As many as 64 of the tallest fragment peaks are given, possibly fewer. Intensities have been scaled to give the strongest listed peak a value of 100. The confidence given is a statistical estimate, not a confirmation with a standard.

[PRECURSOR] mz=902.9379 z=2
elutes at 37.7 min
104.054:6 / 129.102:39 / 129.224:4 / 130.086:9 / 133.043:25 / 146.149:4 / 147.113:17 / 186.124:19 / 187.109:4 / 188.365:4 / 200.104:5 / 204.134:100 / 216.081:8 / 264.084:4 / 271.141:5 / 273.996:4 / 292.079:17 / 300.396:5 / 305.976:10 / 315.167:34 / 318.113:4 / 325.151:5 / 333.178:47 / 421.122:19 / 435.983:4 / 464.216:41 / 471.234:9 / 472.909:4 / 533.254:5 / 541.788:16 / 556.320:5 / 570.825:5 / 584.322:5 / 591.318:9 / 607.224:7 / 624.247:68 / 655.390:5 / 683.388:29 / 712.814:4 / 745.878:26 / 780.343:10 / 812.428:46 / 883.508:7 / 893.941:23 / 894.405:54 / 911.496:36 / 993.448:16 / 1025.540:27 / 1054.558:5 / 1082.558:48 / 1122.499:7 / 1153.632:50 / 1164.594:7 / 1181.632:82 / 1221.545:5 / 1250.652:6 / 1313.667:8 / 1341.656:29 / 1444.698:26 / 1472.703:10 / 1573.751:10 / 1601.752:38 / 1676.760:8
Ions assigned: [(147.113, "y1 +K"), (204.134, "y2 +G"), (333.178, "y3 +E"), (464.216, "y4 +M"), (624.247, "y5 +C[Carbamidomethyl]"), (780.343, "y7 +GV"), (993.448, "y9 +VN"), (1122.499, "y10 +E"), (1221.545, "y11 +V"), (745.878, "y13++ +RI"), (200.104, "b2 +AQ"), (471.234, "b4 +DR"), (584.322, "b5 +I"), (683.388, "b6 +V"), (812.428, "b7 +E"), (911.496, "b8 +V"), (1025.540, "b9 +N"), (1082.558, "b10 +G"), (541.788, "b10++"), (1181.632, "b11 +V"), (591.318, "b11++"), (1341.656, "b12 +C[Carbamidomethyl]"), (1472.703, "b13 +M"), (1601.752, "b14 +E"), (129.102, "y1-H2O"), (130.086, "y1-NH3"), (186.124, "y2-H2O"), (187.109, "y2-NH3"), (315.167, "y3-H2O"), (607.224, "y5-NH3"), (1164.594, "b11-NH3"), (556.320, "a5"), (655.390, "a6"), (883.508, "a8"), (1153.632, "a11"), (1313.667, "a12"), (1444.698, "a13"), (1573.751, "a14"), (893.941, "p-H2O++"), (264.084, "int. C[Carbamidomethyl]M-CO"), (271.141, "int. VNG"), (292.079, "int. C[Carbamidomethyl]M"), (318.113, "int. MEG"), (421.122, "int. C[Carbamidomethyl]ME"), (104.054, "imm(M)"), (133.043, "imm(C(cam))")]
Ranking: {"AQDRIVEVNGVC[Carbamidomethyl]MEGK": 0.99}
PTMs: carbamidomethylation on C12
Elemental formula: C73H125N23O26S2
Mass error: +0.3 ppm
Explained intensity: 88%
Bond coverage: 14 of 15
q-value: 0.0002
From protein: Na(+)/H(+) exchange regulatory cofactor NHE-RF1 (NHERF1, O14745)
Protein positions: 195-210
Protein's organism: Homo sapiens
Observed mass: 1803.861 Da

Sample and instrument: Sample species: Homo sapiens. Experimental condition: run type: fraction series; material: kidney cortex biopsy, pooled; fraction: gel slice 14. Proteins were digested with trypsin. Which instrument? Q Exactive HF.